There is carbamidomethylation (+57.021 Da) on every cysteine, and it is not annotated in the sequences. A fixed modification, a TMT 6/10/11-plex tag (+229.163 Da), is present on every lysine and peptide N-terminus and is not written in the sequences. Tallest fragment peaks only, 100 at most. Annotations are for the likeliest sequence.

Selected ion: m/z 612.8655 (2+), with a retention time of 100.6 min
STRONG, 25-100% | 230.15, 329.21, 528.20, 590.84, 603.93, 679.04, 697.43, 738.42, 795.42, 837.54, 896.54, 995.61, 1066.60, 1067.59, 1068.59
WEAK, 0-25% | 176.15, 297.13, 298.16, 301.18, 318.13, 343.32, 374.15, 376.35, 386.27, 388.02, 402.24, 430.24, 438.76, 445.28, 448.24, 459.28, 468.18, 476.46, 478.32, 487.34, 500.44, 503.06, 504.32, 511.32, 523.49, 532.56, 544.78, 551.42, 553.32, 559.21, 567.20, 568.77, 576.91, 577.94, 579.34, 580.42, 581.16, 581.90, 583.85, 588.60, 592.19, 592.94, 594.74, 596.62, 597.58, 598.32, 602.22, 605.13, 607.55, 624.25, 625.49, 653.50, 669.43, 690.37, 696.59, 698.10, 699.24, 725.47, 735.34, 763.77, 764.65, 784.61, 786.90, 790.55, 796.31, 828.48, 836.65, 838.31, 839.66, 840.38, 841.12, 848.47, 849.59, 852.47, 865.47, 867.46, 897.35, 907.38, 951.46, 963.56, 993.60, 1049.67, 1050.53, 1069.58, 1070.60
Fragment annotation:
ion	m/z
y(5)	528.20
y(7) +PL	738.42
y(8) +G	795.42
y(9) +T	896.54
b(1) +V	329.21
b(2) +T	430.24
b(3) +G	487.34
b(5) +PL	697.43
b(7) +PA	865.47
b(8) +Q	993.60
y(5)-NH3	511.32
a(1)	301.18
a(2)	402.24
a(3)	459.28
a(5)	669.43
parent-H2O^2	603.93
y(8) 13C	796.31
y(9) 13C	897.35
Interpretation: VTGPLPAQGR [99%]
Modifications: only the fixed ones | Monoisotopic mass: 1223.7189 Da | Precursor error: -2.0 ppm | Explained intensity: 38% | Bond coverage: 6 of 9 | Protein: RCG54768, isoform CRA_b (rCG_54768, A6IJ79) | Measured neutral mass: 1223.716 Da

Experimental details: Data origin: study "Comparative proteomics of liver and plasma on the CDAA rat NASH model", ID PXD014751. The sample was taken from Rattus norvegicus. The sample: strain: Han Wistar (RjHan:WI); time: 12 weeks on diet; diet: CDAA and CSAA animals mixed in one TMT plex. Digestion: trypsin. Instrument = Orbitrap Fusion Lumos; fragmentation = CID. MS2 resolution: low (0.5 m/z tolerance).